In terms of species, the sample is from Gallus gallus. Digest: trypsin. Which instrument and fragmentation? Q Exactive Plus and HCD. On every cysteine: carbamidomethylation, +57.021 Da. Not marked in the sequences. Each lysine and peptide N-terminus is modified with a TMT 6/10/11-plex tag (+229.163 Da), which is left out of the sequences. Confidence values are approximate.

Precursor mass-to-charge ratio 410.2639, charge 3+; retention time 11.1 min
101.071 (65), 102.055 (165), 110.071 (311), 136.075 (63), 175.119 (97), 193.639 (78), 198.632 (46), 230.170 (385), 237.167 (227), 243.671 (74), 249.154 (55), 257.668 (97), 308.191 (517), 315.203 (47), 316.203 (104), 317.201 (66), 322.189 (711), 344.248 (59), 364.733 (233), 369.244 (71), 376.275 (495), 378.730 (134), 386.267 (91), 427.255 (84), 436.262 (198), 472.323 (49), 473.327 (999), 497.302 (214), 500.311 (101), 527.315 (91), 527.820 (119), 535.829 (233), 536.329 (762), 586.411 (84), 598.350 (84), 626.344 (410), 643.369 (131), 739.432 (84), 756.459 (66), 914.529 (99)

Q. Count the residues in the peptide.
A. 7 amino acid residues.

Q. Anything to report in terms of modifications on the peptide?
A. No modifications to list.

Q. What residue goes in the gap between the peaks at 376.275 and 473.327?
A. A difference of 97.052 is observed; it matches proline (P), residue mass 97.053.

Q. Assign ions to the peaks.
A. 376.275 y1 +K, 473.327 y2 +P, 237.167 y2 2+, 586.411 y3 +L, 643.369 b4, 322.189 b4 2+, 756.459 b5 +L, 378.730 b5 2+, 427.255 b6 2+ +P, 626.344 b4-NH3, 739.432 b5-NH3, 102.055 imm. E, 230.170 tag ion

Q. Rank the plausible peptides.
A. AEGRLPK
Match probability: 90%
Other possibilities: none

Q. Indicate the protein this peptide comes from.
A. Zinc finger protein 646 (ZNF646, A0A8V0X0K8), residues 505 to 511.

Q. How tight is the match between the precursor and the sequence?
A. Error in ppm: -0.5 (calculated m/z 410.2641).